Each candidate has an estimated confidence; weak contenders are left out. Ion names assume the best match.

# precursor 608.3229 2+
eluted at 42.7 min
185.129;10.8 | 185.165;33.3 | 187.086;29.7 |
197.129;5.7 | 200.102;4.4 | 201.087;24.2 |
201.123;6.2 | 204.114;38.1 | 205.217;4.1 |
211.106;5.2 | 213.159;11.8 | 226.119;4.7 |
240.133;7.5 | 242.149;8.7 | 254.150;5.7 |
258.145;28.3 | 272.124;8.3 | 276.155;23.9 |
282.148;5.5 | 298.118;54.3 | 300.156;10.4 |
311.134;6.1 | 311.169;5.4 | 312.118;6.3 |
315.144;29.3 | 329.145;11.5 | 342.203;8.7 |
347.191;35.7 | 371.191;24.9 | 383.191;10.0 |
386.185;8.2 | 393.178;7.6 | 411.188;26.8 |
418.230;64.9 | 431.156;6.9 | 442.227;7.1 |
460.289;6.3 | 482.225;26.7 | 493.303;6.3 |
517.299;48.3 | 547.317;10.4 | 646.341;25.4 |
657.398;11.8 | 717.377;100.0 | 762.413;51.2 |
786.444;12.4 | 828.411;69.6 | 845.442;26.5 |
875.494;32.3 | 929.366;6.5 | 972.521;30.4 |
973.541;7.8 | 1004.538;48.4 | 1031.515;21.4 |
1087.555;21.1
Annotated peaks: 717.377 y(7) | 828.411 y(8)-NH3 | 418.230 y(4) | 517.299 y(5) | 347.191 y(3) | 258.145 y(2)-H2O | 845.442 y(8) | 646.341 y(6) | 371.191 internal AEVA | 276.155 y(2) | 1031.515 y(9) | 329.145 internal QAE | 185.129 b(2) | 300.156 internal AEV | 242.149 internal VAA | 272.124 internal AAE | 386.185 internal WQA | 311.134 internal QAE-H2O
Shortlist:
  AIWQAEVAAEK | 99%
Chemical formula: C55H86N14O17
Monoisotopic mass: 1214.6295 Da
Mass error: +1.4 ppm
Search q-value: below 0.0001
Organism: Leishmania mexicana
Probable co-eluting peptide: LVELSQSLATR [z=2] - 213.159 b(2) | 342.203 b(3) | 460.289 y(4) | 547.317 y(5) | 762.413 y(7) | 875.494 y(8) | 1004.538 y(9)

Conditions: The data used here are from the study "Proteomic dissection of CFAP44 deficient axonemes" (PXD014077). In terms of species, the sample is from Leishmania mexicana MHOM/GT/2001/U1103. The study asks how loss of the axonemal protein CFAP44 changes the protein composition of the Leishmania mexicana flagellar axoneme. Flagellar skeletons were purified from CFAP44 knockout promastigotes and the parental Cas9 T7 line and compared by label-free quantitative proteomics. The sample: strain: MHOM/GT/2001/U1103 Cas9 T7; material: flagellar skeletons (axonemes) of promastigotes; genotype: parental (Cas9 T7); extract: detergent- and salt-insoluble flagellar skeleton fraction. The enzyme used for digestion was trypsin. Acquisition: HCD on Q Exactive.